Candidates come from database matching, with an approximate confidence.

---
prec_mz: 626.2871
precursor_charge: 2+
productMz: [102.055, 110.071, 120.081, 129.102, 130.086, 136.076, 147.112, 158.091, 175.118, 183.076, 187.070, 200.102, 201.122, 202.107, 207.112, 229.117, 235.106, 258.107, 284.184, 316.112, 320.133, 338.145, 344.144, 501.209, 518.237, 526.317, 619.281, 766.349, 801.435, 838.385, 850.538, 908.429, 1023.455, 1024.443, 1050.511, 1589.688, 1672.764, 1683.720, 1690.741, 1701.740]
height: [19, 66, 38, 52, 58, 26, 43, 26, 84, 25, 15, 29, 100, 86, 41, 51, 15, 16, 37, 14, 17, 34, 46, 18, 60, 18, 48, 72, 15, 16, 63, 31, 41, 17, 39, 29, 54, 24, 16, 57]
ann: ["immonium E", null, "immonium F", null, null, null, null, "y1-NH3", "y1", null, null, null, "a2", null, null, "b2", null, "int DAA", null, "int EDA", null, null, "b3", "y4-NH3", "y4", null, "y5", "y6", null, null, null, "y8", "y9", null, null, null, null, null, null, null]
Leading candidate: VEDAAFTPMDR
Probability correct: 99%
Chemical formula: C53H82N14O19S
Theoretical neutral mass: 1250.5601 Da
Backbone bonds with an ion: 6 of 10
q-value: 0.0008
Measured neutral mass: 1250.560 Da
Residues the ladder does not order: V1-E2, P8-D10

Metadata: Digestion protease: trypsin. Acquisition was done on Q Exactive. Where isotope peaks gave a fragment's charge, it was converted to its singly charged m/z.